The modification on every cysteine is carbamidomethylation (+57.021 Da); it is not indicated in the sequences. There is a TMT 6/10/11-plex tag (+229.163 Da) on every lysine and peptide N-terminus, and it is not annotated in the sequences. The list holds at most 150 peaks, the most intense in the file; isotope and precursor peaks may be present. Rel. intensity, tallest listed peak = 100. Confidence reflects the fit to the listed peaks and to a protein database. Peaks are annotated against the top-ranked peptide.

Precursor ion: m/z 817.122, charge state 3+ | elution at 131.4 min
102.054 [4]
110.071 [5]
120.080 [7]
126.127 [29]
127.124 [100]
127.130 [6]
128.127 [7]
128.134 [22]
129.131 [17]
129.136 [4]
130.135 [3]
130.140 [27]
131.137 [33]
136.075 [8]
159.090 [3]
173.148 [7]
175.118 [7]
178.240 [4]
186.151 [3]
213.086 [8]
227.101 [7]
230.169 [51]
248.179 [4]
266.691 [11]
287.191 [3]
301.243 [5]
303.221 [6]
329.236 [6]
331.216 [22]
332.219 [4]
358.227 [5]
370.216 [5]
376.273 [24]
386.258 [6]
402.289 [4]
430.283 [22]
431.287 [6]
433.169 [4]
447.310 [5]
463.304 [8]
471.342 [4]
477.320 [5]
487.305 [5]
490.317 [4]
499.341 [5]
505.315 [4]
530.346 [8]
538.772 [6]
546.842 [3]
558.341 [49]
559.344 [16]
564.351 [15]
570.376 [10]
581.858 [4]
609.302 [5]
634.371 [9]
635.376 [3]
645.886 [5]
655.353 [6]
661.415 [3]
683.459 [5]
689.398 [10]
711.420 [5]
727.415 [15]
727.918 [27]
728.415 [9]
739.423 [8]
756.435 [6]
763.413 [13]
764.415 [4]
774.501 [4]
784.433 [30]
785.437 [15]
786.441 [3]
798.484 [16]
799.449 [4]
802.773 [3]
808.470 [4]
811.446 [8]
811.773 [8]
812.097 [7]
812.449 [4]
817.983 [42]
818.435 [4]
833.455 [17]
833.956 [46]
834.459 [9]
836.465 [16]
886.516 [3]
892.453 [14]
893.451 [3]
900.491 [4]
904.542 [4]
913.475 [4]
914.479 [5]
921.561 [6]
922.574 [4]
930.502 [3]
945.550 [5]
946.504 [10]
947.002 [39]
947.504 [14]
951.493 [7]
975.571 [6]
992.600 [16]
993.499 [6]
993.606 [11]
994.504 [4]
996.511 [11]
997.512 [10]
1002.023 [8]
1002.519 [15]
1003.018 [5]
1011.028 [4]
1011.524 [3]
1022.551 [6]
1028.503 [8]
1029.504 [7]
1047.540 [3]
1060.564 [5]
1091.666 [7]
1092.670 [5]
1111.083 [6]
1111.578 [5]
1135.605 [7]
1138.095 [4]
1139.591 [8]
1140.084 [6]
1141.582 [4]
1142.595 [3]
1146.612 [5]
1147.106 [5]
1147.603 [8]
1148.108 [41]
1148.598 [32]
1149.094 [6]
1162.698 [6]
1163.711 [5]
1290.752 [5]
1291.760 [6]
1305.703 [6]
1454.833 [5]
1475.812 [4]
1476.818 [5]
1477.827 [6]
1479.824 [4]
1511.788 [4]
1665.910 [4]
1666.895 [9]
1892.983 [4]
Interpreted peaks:
175.118	y1 +R
266.691	y2++ +K
661.415	y3 +E
774.501	y4 +L
921.561	y5 +F
992.600	y6 +A
1091.666	y7 +V
1162.698	y8 +A
581.858	y8++
1290.752	y10 +GA
645.886	y10++
727.415	y11++ +Y
1665.910	y13 +PD
833.455	y13++
946.504	y15++ +PE
331.216	b1 +T
430.283	b2 +V
558.341	b3 +Q
784.433	b5 +PE
996.511	b7 +PD
904.542	y5-NH3
975.571	y6-NH3
1002.023	y16-NH3++
303.221	a1
402.289	a2
530.346	a3
756.435	a5
811.446	parent-NH3+++
433.169	int. PDYG
102.054	imm. E
120.080	imm. F
136.075	imm. Y
230.169	intact tag
126.127	reporter ion
127.124	reporter ion
127.130	reporter ion
128.127	reporter ion
128.134	reporter ion
129.131	reporter ion
129.136	reporter ion
130.135	reporter ion
130.140	reporter ion
131.137	reporter ion
332.219	b1 isotope
431.287	b2 isotope
559.344	b3 isotope
785.437	b5 isotope
786.441	b5 2nd isotope
811.773	parent-NH3+++ isotope
993.606	y6 isotope
997.512	b7 isotope
1002.519	y16-NH3++ isotope
1003.018	y16-NH3++ 2nd isotope
1092.670	y7 isotope
1163.711	y8 isotope
1291.760	y10 isotope
Assignment: TVQPEPDYGAAVAFLEKR
Probability: 99%
Modified residues: only the fixed ones; Monoisotopic mass: 2448.3419 Da; Matched intensity: 49%; From protein: N-acyl-aliphatic-L-amino acid amidohydrolase (GFUS, A0ABI8A0W7); Protein positions: 74-91; Protein's organism: Felis catus; Order not shown by the fragments: P4-E5, P6-D7, G9-A10

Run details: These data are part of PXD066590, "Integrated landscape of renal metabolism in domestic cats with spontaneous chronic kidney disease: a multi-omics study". The sample comes from Felis catus. Sample details: material: kidney cortex. Enzyme: trypsin. MS instrument: Orbitrap Fusion Lumos.